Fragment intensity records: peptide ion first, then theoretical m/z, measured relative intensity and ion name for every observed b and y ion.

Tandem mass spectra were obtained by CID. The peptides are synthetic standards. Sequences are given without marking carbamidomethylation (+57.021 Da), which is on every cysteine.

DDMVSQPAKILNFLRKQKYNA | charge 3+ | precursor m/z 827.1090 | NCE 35
231.061/1 b2, 248.132/2 y4++, 312.161/8 y5++, 362.102/99 b3, 367.161/14 y3, 376.208/8 y6++,
454.259/18 y7++, 461.170/47 b4, 486.726/10 b9++, 495.256/33 y4, 543.268/10 b10++, 548.202/26 b5,
584.335/18 y9++, 623.315/25 y5, 641.357/41 y10++, 656.832/29 b12++, 676.261/23 b6, 730.366/30 b13++,
754.441/93 y12++, 773.313/121 b7, 786.908/44 b14++, 818.488/103 y13++, 844.351/16 b8, 854.007/20 y14++,
864.959/21 b15++, 902.533/803 y15++, 907.511/30 y7, 929.006/39 b16++, 966.562/165 y16++, 972.445/27 b9,
993.035/62 b17++, 1010.079/999 y17++, 1020.595/23 y8, 1057.083/74 b18++, 1059.613/221 y18++, 1085.530/19 b10,
1125.133/33 y19++, 1138.615/40 b19++, 1167.663/26 y9, 1182.646/15 y20++, 1195.636/7 b20++, 1198.614/9 b11,
1281.706/22 y10, 1312.657/3 b12, 1394.790/9 y11, 1459.725/1 b13, 1507.874/10 y12, 1572.809/1 b14,
1635.969/2 y13, 1707.006/1 y14, 1728.910/1 b15, 1804.059/1 y15, 1857.005/1 b16

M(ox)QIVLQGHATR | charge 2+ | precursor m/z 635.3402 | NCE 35
271.146/41 y5++, 276.101/249 b2, 276.167/249 y2, 335.175/9 y6++, 347.204/190 y3, 389.185/581 b3,
391.717/14 y7++, 441.251/29 y8++, 462.242/3 b8++, 484.263/152 y4, 488.254/351 b4, 497.761/68 b9++,
497.793/68 y9++, 541.284/588 y5, 548.284/20 b10++, 561.823/20 y10++, 601.338/232 b5, 669.343/544 y6,
729.396/120 b6, 782.427/971 y7, 786.418/47 b7, 881.495/999 y8, 923.477/194 b8, 994.514/555 b9,
994.579/555 y9, 1095.562/68 b10, 1122.638/14 y10

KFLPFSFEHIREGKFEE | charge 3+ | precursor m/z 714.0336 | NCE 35
276.171/27 b2, 277.103/35 y2, 305.148/2 y5++, 317.192/1 b5++, 389.255/83 b3, 424.171/9 y3,
434.242/7 b7++, 447.719/6 y7++, 486.307/11 b4, 504.261/10 y8++, 552.266/15 y4, 567.293/44 b9++,
572.791/112 y9++, 609.288/30 y5, 623.835/17 b10++, 633.376/16 b5, 637.312/13 y10++, 701.885/73 b11++,
720.408/11 b6, 738.330/44 y6, 754.362/87 y12++, 766.406/25 b12++, 794.917/52 b13++, 827.897/72 y13++,
858.965/91 b14++, 867.476/141 b7, 876.423/879 y14++, 894.432/66 y7, 932.965/857 y15++, 996.519/149 b8,
1006.499/999 y16++, 1007.516/182 y8, 1133.578/9 b9, 1144.575/41 y9, 1246.662/5 b10, 1273.617/13 y10,
1402.763/1 b11, 1420.686/5 y11, 1507.718/4 y12, 1588.827/1 b13, 1654.786/1 y13, 1751.839/2 y14

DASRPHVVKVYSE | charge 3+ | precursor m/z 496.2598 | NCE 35
148.060/174 y1, 187.071/128 b2, 235.092/274 y2, 264.132/10 b5++, 274.103/77 b3, 313.163/17 y5++,
332.662/616 b6++, 382.196/553 b7++, 398.156/79 y3, 412.232/155 y7++, 430.204/188 b4, 431.730/289 b8++,
480.761/149 y8++, 527.257/49 b5, 529.287/142 y9++, 545.312/218 b10++, 607.338/162 y10++, 625.319/310 y5,
626.844/344 b11++, 650.854/999 y11++, 664.316/659 b6, 670.359/715 b12++, 686.373/161 y12++, 724.388/712 y6,
763.385/137 b7, 823.456/223 y7, 862.453/190 b8, 960.515/3 y8, 990.548/3 b9, 1057.568/13 y9,
1089.616/1 b10